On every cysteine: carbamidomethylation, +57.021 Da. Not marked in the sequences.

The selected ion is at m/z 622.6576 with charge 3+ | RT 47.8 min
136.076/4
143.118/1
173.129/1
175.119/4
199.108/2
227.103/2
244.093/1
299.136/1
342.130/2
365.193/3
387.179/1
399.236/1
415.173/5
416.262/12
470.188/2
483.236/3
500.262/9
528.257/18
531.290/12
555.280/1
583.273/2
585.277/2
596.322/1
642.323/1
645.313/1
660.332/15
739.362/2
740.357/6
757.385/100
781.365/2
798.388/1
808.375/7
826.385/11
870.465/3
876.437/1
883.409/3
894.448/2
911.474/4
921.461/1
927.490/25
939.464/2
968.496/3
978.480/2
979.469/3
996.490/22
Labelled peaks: {"175.119": "y1", "416.262": "y3", "531.290": "y4", "660.332": "y5", "757.385": "y6", "870.465": "y7", "927.490": "y8", "415.173": "b4", "528.257": "b5", "826.385": "b8", "939.464": "b9", "996.490": "b10", "399.236": "y3-NH3", "642.323": "y5-H2O", "740.357": "y6-NH3", "808.375": "b8-H2O", "921.461": "b9-H2O", "978.480": "b10-H2O", "979.469": "b10-NH3", "781.365": "b15-NH3(2+)", "387.179": "a4", "500.262": "a5", "798.388": "a8", "911.474": "a9", "968.496": "a10", "199.108": "int PE-CO", "227.103": "int PE", "244.093": "int DQ", "299.136": "int PNS", "342.130": "int PED", "365.193": "int GGHL", "470.188": "int PEDQ", "583.273": "int PEDQL", "136.076": "imm. Y"}
Candidate sequences:
  YGGHLPNSIGIPEDQLR (confident)
Formula: C82H128N24O26
Share of listed intensity explained: 94%
Backbone bonds with an ion: 10 of 16
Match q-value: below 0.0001
Order not fixed by the main ion series: Y1-H4, P6-S8, Q15-L16

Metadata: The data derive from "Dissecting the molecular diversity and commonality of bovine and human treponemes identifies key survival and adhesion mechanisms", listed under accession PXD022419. Sample conditions: organism: Treponema phagedenis; material: cell pellet. The protease here was trypsin. The mass spectrometer was Q Exactive.